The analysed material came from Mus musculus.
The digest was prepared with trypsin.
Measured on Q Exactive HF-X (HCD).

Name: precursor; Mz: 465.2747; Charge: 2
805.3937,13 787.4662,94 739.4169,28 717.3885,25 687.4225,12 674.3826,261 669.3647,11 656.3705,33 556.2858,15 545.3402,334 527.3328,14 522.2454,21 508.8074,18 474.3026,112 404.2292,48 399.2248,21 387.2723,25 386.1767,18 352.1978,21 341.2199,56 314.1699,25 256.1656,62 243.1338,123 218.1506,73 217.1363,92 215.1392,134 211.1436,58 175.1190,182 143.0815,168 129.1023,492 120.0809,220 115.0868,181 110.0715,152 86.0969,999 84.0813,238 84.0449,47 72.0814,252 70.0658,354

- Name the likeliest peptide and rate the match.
  AALEASVLR
Probability: 0.99

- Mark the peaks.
  175.1190 (y1) | 387.2723 (y3) | 474.3026 (y4) | 545.3402 (y5) | 674.3826 (y6) | 787.4662 (y7) | 143.0815 (b2) | 256.1656 (b3) | 527.3328 (y5-H2O) | 656.3705 (y6-H2O) | 115.0868 (a2) | 215.1392 (LE-CO internal) | 243.1338 (LE internal) | 314.1699 (ALE internal) | 72.0814 (Imm-V) | 84.0449 (Imm-E-H2O) | 86.0969 (Imm-L/I)